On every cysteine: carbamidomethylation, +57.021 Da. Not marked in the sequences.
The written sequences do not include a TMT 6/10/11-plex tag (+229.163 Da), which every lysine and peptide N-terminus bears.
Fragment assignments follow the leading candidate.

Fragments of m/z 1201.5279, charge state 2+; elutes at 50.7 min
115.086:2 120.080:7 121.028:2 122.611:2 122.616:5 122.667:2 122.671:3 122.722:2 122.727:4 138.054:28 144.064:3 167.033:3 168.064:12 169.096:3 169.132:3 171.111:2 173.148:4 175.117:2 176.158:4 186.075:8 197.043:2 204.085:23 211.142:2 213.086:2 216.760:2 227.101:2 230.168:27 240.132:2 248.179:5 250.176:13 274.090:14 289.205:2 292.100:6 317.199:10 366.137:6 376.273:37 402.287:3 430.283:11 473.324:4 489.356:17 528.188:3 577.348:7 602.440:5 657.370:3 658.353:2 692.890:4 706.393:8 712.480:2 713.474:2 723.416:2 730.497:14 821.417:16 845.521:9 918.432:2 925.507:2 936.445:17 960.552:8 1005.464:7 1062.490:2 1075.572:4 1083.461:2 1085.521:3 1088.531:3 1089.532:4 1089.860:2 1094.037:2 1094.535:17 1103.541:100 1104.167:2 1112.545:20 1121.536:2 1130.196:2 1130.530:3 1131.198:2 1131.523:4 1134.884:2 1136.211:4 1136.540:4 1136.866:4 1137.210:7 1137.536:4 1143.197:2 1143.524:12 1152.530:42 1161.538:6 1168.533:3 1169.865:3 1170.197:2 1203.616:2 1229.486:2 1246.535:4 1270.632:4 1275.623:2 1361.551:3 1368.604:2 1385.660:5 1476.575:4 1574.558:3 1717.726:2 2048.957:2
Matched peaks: {"y1+": 376.273, "y2+": 489.356, "y3+": 602.440, "y4+": 730.497, "y5+": 845.521, "y6+": 960.552, "y7+": 1075.572, "b1+": 317.199, "b2+": 430.283, "b3+": 577.348, "b4+": 706.393, "b5+": 821.417, "b6+": 936.445, "y4-NH3+": 713.474, "y10-H3PO4+": 1368.604, "b6-H2O+": 918.432, "b7-H3PO4+": 1005.464, "b8-H3PO4+": 1062.490, "b9-H3PO4+": 1229.486, "b12-H3PO4+": 1574.558, "a1+": 289.205, "a2+": 402.287, "precursor-H3PO4++": 1152.530, "imm(F)": 120.080, "tag ion": 230.168}
Best match: SLFEDDS[Phospho]GS[Phospho]DDDQILK (confident)
Mass error: +1.3 ppm; Intensity explained: 37%; Taxon: Danio rerio; Neutral mass: 2401.041 Da; Order not fixed by the main ion series: S7-S9

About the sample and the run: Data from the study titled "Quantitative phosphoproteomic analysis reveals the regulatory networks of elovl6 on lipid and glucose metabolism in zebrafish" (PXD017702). The sample derives from Danio rerio. The proteins underwent trypsin digestion. MS2 spectra: HCD, acquired on Q Exactive Plus.